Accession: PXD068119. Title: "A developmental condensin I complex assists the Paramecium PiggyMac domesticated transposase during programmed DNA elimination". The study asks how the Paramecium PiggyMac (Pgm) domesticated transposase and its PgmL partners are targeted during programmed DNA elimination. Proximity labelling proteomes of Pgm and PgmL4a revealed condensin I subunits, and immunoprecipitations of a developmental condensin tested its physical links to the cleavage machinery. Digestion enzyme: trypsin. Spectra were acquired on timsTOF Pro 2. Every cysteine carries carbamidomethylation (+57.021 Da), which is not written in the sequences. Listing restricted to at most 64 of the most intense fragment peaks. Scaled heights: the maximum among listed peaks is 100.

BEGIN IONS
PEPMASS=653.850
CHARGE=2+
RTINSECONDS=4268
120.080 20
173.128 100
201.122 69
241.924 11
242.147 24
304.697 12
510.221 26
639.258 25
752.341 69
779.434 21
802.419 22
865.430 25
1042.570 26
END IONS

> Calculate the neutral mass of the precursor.
It is 1305.685 Da, since (m/z − 1.00728) × 2 gives that value.

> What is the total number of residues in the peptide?
It contains 11 residues.

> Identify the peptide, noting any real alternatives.
1) SILQLLETM[Oxidation]DK | 99%

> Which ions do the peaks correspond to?
173.128 a2+
752.341 y6+
201.122 b2+
510.221 y4+
1042.570 y9-CH4SO+
865.430 y7+
639.258 y5+
242.147 internal-LQ

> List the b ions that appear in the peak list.
b2.

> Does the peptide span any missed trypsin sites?
None were missed.

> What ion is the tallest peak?
That's a2+ at m/z 173.128, in other words the first 2 residues (SI), charge 1+, minus CO.